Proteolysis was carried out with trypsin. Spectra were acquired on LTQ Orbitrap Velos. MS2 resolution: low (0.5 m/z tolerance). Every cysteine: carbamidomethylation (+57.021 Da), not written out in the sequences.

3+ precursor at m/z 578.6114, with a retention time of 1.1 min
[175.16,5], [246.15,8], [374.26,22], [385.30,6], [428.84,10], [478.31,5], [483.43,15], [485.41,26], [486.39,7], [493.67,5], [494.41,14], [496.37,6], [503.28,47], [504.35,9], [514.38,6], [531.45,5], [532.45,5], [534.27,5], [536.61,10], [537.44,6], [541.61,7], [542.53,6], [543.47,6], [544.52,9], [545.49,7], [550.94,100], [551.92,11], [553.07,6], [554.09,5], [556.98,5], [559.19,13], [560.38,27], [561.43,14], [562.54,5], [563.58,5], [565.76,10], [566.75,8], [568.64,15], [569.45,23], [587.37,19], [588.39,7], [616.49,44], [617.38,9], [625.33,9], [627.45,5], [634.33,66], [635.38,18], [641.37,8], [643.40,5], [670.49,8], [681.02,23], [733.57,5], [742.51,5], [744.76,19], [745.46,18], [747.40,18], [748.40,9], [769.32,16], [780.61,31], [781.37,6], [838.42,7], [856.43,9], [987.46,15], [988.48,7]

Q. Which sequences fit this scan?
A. RPETDAVSMLMEQAR
ID confidence: 99%

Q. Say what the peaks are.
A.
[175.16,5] y1, [246.15,8] y2, [374.26,22] y3, [385.30,6] b7 2+, [428.84,10] b8 2+, [478.31,5] unknown, [483.43,15] y8 2+, [485.41,26] unknown, [486.39,7] unknown, [493.67,5] unknown, [494.41,14] b9 2+, [496.37,6] unknown, [503.28,47] y4, [504.35,9] y4 isotope, [514.38,6] unknown, [531.45,5] unknown, [532.45,5] unknown, [534.27,5] unknown, [536.61,10] unknown, [537.44,6] unknown, [541.61,7] unknown, [542.53,6] unknown, [543.47,6] unknown, [544.52,9] unknown, [545.49,7] unknown, [550.94,100] b10 2+, [551.92,11] unknown, [553.07,6] unknown, [554.09,5] unknown, [556.98,5] unknown, [559.19,13] unknown, [560.38,27] unknown, [561.43,14] unknown, [562.54,5] unknown, [563.58,5] unknown, [565.76,10] unknown, [566.75,8] unknown, [568.64,15] y10 2+, [569.45,23] unknown, [587.37,19] unknown, [588.39,7] unknown, [616.49,44] b11 2+, [617.38,9] unknown, [625.33,9] unknown, [627.45,5] unknown, [634.33,66] y5, [635.38,18] y5 isotope, [641.37,8] unknown, [643.40,5] unknown, [670.49,8] unknown, [681.02,23] b12 2+, [733.57,5] unknown, [742.51,5] unknown, [744.76,19] b13 2+, [745.46,18] unknown, [747.40,18] y6, [748.40,9] y6 isotope, [769.32,16] b7, [780.61,31] b14 2+, [781.37,6] unknown, [838.42,7] b8-H2O, [856.43,9] b8, [987.46,15] b9, [988.48,7] b9 isotope